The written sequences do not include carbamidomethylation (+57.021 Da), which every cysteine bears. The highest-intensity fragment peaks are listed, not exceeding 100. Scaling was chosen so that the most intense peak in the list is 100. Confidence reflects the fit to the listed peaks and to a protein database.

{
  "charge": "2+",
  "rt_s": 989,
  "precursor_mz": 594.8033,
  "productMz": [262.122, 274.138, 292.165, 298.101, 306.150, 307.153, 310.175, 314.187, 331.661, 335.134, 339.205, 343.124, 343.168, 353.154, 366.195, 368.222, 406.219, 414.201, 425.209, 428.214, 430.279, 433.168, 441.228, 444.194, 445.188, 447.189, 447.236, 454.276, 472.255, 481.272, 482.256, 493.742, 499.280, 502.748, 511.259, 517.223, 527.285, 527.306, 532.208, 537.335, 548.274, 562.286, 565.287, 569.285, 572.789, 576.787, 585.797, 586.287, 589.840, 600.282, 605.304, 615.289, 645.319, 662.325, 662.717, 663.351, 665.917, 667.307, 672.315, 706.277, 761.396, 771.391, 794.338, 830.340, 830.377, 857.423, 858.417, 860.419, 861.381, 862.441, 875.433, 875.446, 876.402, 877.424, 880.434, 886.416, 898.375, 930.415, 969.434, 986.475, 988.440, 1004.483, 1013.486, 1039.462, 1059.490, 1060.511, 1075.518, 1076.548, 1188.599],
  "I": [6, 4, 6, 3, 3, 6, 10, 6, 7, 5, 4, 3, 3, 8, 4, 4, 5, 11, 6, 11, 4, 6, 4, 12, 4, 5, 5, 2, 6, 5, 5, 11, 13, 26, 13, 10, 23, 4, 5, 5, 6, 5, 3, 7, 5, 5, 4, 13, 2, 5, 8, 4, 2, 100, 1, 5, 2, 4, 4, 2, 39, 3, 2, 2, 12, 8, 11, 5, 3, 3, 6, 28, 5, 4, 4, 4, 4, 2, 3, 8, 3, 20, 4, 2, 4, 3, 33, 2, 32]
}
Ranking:
1. IAENVGGTHYK (prob. 0.99)
Elemental formula: C52H81N15O17 | Monoisotopic mass: 1187.5935 Da | Mass error: -1.2 ppm | Share of listed intensity explained: 56% | Bond coverage: 9 of 10 | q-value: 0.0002 | Source protein: Bacterial ceramide synthase (bcerS, A0A0H3C8X0) | Species: Caulobacter vibrioides | Termini: one end was not made by the enzyme | Stretches of unproven order: Y10-K11
Peak labels: y2 at 310.175, y3 at 447.236, y4 at 548.274, y5 at 605.304, y6 at 662.325, y6++ at 331.661, y7 at 761.396, y8 at 875.433, y9 at 1004.483, y9++ at 502.748, y10 at 1075.518, b4 at 428.214, b5 at 527.285, y2-H2O at 292.165, y8-H2O at 857.423, y8-NH3 at 858.417, y9-H2O at 986.475, y9-H2O++ at 493.742, p-H2O++ at 585.797, p-NH3++ at 586.287, p at 1188.599, int(GGTH) at 353.154, int(AENV) at 414.201

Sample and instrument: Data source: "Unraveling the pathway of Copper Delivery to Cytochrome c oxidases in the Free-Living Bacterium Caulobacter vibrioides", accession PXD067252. The sample under study is from Caulobacter vibrioides NA1000. Proteolysis: trypsin. Note that the instrument was timsTOF Pro.